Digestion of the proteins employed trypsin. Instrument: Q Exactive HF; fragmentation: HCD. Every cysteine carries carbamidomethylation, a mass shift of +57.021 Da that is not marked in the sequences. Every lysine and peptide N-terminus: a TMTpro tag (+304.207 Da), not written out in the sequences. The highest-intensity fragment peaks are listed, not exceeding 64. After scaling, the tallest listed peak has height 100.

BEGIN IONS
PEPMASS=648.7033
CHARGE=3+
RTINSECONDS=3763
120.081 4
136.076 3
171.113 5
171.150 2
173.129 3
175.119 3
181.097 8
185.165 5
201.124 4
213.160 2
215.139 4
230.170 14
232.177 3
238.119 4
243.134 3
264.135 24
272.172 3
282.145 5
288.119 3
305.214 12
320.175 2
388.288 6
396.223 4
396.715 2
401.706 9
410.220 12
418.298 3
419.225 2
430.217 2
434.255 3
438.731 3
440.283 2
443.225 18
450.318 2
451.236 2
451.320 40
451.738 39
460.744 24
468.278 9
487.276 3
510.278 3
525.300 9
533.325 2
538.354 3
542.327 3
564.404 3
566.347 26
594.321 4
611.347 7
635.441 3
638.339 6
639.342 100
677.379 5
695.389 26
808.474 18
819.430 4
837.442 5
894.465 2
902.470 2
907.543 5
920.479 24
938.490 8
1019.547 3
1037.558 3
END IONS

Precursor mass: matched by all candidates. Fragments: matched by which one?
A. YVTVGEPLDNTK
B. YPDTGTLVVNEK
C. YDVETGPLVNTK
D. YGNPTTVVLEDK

YGNPTTVVLEDK, candidate D.

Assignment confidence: 0.99
Fragment ions: 136.076 (immonium Y) | 173.129 (internal TV-CO) | 185.165 (internal VL-CO) | 201.124 (internal TV) | 213.160 (internal VL) | 215.139 (internal LE-CO) | 243.134 (internal LE) | 305.214 (cleaved tag) | 396.223 (y4-NH3 2+) | 440.283 (a1) | 451.320 (y1) | 468.278 (b1) | 525.300 (b2) | 566.347 (y2) | 611.347 (a3) | 639.342 (b3) | 677.379 (y3-H2O) | 695.389 (y3) | 808.474 (y4) | 819.430 (b5-H2O) | 837.442 (b5) | 907.543 (y5) | 920.479 (b6-H2O) | 938.490 (b6) | 1019.547 (b7-H2O) | 1037.558 (b7)